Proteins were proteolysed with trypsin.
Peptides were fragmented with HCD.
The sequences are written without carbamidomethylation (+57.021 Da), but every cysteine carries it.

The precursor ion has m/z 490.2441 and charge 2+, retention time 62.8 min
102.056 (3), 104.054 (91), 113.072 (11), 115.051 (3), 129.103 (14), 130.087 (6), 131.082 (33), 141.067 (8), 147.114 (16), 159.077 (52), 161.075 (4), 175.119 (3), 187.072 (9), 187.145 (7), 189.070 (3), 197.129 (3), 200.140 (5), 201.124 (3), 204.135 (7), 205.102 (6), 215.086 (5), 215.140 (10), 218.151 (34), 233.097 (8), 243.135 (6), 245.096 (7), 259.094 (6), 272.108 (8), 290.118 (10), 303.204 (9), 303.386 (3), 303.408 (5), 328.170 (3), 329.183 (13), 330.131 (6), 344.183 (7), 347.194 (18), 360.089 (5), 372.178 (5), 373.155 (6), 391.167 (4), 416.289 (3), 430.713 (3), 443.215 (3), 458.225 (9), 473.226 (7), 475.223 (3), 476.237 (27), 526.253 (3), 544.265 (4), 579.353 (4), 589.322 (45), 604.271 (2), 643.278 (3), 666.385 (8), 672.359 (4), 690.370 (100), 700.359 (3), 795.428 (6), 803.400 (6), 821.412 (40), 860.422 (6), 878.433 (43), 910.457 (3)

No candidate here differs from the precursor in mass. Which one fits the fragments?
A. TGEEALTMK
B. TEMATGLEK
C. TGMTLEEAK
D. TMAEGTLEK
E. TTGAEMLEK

TGMTLEEAK (C).

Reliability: almost certain, 99%
What each peak is:
y6	690.370
imm. M	104.054
b2	159.077
y5	589.322
y8	878.433
y7	821.412
y2	218.151
a2	131.082
y4	476.237
y3	347.194
y1	147.114
y1-H2O	129.103
y3-H2O	329.183
TL internal	215.140
b3	290.118
y4-H2O	458.225
b2-H2O	141.067
b3-H2O	272.108
MT internal	233.097
TL-CO internal	187.145
TLEE internal	473.226
TLE internal	344.183
MT-CO internal	205.102
LE internal	243.135
y1-NH3	130.087
y8-H2O	860.422
EE internal	259.094
EEA internal	330.131
y7-H2O	803.400
b4-H2O	373.155
LEE internal	372.178
y2-H2O	200.140
MT-H2O internal	215.086
b4	391.167
y6-H2O	672.359
GM-CO internal	161.075
y8-H2O++	430.713
MTLE internal	475.223
GM internal	189.070
imm. E	102.056
LEEA internal	443.215
y2-NH3	201.124
TL-H2O internal	197.129